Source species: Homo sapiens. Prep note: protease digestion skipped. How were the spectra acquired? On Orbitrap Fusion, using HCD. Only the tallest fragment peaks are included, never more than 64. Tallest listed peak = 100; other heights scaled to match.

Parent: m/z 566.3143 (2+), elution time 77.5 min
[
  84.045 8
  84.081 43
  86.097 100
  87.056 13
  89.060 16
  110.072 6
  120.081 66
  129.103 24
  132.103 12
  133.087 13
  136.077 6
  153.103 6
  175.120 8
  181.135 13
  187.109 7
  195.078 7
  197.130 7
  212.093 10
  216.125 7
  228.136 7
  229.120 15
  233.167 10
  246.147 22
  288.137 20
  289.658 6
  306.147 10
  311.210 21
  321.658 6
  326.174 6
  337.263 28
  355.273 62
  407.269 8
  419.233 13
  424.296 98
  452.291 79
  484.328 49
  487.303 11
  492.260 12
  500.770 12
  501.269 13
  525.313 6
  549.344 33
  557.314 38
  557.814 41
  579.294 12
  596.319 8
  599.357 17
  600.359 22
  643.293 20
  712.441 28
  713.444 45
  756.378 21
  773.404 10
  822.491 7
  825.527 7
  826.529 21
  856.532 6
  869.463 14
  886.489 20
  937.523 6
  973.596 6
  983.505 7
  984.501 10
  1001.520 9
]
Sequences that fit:
  QM[Oxidation]IRDLLNL	0.99
Modifications: oxidation on M2 | Chemical formula: C48H86N14O15S | Precursor error: +2.0 ppm | Matched intensity: 32% | Cleavages seen: 4 of 8 | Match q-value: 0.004 | Protein's organism: Homo sapiens
Peak identities: 86.097 -> immonium L/I | 557.814 -> precursor-H2O++ 13C | 557.314 -> precursor-H2O++ | 246.147 -> y2 | 756.378 -> b6-NH3 | 886.489 -> b7 | 643.293 -> b5-NH3 | 229.120 -> y2-NH3 | 869.463 -> b7-NH3 | 87.056 -> immonium N | 501.269 -> b8++ 13C | 500.770 -> b8++ | 132.103 -> y1 | 492.260 -> b8-NH3++ | 773.404 -> b6 | 596.319 -> b5-CH4SO | 84.045 -> immonium Q-NH3 | 983.505 -> b8-NH3 | 822.491 -> b7-CH4SO | 228.136 -> y2-H2O | 856.532 -> y7 | 321.658 -> b5-H2O++